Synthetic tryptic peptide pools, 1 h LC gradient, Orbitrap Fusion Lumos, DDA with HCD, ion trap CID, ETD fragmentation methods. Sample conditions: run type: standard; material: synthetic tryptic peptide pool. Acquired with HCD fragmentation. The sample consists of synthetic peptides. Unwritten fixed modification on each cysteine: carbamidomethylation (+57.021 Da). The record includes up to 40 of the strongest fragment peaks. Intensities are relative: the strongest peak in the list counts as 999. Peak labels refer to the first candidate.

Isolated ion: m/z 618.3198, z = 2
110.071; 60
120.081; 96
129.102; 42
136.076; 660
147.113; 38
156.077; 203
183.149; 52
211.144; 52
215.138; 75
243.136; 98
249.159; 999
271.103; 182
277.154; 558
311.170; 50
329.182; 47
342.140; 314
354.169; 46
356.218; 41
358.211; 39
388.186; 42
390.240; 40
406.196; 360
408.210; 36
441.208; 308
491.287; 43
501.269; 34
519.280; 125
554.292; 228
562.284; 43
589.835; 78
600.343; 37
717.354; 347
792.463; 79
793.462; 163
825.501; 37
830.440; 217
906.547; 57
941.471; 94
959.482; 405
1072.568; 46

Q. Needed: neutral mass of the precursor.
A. Take the m/z, subtract 1.00728, multiply what remains by 2, and you get 1234.625 Da.

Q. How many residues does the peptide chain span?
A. It has 10 residues.

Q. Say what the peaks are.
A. {"y_1": 156.077, "y_2": 271.103, "y_3": 342.140, "y_4": 441.208, "y_5": 554.292, "y_6": 717.354, "y_7": 830.440, "y_8": 959.482, "y_9": 1072.568, "b_2": 277.154, "b_3": 406.196, "b_4": 519.280, "y_8-H2O": 941.471, "b_3-H2O": 388.186, "b_4-H2O": 501.269, "a_2": 249.159, "a_4": 491.287, "internal LE-CO": 215.138, "internal LE": 243.136, "internal LEL": 356.218, "internal LYI": 390.240, "Imm-H": 110.071, "Imm-Y": 136.076}

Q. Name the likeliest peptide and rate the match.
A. YLELYIVADH
Confidence: 0.99

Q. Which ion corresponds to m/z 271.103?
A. The ion observed at m/z 271.103 is y_2. It represents the last 2 residues (DH), charge 1+.

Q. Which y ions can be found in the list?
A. y1, y2, y3, y4, y5, y6, y7, y8 and y9.

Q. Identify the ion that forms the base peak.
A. Assignment for m/z 249.159: a_2, i.e. the first 2 residues (YL), charge 1+, minus CO.

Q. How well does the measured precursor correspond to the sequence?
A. The m/z should be 618.3190 in theory, so the error is +1.3 ppm.